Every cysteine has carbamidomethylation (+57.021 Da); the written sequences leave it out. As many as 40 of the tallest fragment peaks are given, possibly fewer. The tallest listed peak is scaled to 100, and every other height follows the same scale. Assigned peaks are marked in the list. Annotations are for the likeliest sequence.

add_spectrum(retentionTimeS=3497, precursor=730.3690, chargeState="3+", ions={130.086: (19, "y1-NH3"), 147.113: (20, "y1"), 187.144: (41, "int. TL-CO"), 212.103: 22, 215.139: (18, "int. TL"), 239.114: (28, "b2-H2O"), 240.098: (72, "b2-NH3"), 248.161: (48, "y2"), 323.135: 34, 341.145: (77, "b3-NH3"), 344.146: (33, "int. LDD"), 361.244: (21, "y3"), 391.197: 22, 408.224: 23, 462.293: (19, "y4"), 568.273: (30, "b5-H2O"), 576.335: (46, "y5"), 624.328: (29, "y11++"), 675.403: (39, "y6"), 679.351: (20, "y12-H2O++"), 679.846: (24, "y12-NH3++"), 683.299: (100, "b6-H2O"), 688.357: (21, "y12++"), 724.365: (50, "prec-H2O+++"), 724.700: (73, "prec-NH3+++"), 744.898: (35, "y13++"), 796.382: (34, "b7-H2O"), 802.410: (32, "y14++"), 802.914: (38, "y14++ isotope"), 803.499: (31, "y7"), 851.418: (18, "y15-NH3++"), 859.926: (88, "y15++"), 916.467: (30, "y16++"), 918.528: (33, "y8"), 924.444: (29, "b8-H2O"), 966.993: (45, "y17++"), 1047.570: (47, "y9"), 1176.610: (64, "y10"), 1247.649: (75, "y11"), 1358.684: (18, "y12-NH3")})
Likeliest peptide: QQTLDDLQAEEDKVNTLTK
Estimated confidence: 99%
Lower-ranked matches: none
Chemical formula: C91H153N25O37
Theoretical neutral mass: 2188.0859 Da
Mass error: -0.3 ppm
Intensity explained: 93%
Backbone bonds with an ion: 17 of 18
Neutral mass: 2188.085 Da
Cleavage: one end was not made by the enzyme

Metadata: Material from Mus musculus was analysed. The sample: material: soleus muscle fiber sarcoplasm, laser-microdissected; extract: tryptic digest. Protease used: trypsin. The mass spectrometer used for acquisition was Q Exactive.